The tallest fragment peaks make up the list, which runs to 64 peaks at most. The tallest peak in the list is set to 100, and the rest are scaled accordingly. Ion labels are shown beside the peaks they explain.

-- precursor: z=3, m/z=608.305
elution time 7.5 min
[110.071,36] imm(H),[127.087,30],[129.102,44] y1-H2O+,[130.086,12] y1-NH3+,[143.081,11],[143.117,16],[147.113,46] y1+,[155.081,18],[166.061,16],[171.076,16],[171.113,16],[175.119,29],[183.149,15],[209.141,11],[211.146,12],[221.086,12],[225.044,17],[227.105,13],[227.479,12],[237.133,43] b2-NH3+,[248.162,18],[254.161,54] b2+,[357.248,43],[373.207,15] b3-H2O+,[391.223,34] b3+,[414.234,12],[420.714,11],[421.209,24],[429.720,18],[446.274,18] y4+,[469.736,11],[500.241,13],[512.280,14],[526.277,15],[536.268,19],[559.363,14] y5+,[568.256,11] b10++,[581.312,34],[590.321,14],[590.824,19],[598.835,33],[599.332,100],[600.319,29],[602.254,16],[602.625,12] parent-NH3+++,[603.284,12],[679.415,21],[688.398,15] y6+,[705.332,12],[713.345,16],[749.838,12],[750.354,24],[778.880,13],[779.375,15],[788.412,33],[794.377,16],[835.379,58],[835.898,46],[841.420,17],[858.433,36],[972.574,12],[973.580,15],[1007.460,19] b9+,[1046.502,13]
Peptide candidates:
* RPHPESSSEQEIGNKK | 90%
Bonds covered: 7 of 15
Neutral mass: 1821.893 Da
Residues whose order the peaks leave open: R1-P2, P4-E9, G13-K15

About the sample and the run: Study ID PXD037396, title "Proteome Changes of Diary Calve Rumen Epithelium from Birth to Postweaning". The sample material stems from Bos taurus. Sample conditions: strain: Holstein; material: rumen epithelium. Digestion: trypsin. Run on Q Exactive HF, fragmented with HCD.